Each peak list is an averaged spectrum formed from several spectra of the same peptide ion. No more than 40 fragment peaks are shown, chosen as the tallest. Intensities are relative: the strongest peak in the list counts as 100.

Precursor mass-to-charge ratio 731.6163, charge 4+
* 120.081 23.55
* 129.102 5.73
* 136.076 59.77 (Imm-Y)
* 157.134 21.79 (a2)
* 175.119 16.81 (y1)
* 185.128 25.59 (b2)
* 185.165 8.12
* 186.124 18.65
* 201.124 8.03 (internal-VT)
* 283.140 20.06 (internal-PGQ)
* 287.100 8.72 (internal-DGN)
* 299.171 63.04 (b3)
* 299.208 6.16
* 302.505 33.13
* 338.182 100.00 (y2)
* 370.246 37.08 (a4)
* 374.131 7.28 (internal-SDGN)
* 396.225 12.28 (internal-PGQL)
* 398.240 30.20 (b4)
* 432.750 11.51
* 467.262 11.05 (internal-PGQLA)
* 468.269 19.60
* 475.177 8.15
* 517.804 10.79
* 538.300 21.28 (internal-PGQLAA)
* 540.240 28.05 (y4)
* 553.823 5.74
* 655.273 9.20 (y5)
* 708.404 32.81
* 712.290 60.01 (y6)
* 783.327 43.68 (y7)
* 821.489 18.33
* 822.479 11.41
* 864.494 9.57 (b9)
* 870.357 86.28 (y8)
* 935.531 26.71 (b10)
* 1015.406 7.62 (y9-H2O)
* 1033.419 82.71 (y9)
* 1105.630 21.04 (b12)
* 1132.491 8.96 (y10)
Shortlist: {"LANVPGQLAAVAIVTSDGNVYSAGDSDYR": 0.99}
Chemical formula: C126H199N35O45 | Theoretical neutral mass: 2922.4359 Da | Backbone bonds with an ion: 15 of 28

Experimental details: The biological material was derived from Escherichia coli. Ion dissociation was performed by HCD.